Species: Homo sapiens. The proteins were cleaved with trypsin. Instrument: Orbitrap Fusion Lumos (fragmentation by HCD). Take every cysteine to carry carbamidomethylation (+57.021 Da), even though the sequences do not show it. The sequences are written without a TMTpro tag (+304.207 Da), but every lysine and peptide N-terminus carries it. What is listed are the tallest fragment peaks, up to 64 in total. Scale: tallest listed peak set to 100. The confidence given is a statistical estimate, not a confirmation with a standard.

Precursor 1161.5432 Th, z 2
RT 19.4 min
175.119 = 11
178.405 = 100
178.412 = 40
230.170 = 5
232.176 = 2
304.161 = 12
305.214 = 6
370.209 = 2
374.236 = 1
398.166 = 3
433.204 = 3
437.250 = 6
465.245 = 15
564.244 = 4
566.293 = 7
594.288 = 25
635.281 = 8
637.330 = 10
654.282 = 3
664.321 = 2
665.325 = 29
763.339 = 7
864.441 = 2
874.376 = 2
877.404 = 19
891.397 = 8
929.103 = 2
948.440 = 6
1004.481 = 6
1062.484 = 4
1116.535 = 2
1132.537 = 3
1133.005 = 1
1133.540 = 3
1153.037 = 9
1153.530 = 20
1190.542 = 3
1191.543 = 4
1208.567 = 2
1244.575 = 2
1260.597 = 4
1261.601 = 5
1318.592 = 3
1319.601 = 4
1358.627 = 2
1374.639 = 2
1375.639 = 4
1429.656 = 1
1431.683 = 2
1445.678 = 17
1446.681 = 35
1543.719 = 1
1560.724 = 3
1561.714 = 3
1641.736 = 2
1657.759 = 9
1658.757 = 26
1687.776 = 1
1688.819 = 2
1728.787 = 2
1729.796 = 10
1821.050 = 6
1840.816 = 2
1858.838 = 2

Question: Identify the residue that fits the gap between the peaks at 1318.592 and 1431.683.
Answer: That is a gap of 113.091, so it matches leucine or isoleucine (L/I) (residue mass 113.084).

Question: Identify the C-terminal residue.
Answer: Arginine (R)

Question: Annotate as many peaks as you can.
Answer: {"175.119": "y1+ +R", "304.161": "y2+ +E", "433.204": "y3+ +E", "564.244": "y4+ +M", "635.281": "y5+ +A", "763.339": "y6+ +Q", "891.397": "y7+ +Q", "1004.481": "y8+ +L", "1132.537": "y9+ +Q", "1260.597": "y10+ +Q", "1374.639": "y11+ +N", "1445.678": "y12+ +A", "1657.759": "y14+ +PD", "1728.787": "y15+ +A", "465.245": "b1+ +C", "594.288": "b2+ +E", "665.325": "b3+ +A", "877.404": "b5+ +PD", "948.440": "b6+ +A", "1062.484": "b7+ +N", "1190.542": "b8+ +Q", "1318.592": "b9+ +Q", "1431.683": "b10+ +L", "874.376": "y7-NH3+", "1840.816": "y16-NH3+", "437.250": "a1+", "566.293": "a2+", "637.330": "a3+", "1153.037": "precursor-NH3++", "370.209": "internal QQL", "398.166": "internal PDAN", "654.282": "internal PDANQQ", "305.214": "tag ion", "1133.540": "y9+ iso1", "1153.530": "precursor-NH3++ iso1", "1191.543": "b8+ iso1", "1261.601": "y10+ iso1", "1319.601": "b9+ iso1"}

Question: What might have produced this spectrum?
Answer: CEAPDANQQLQQAMEER
Certainty: 99%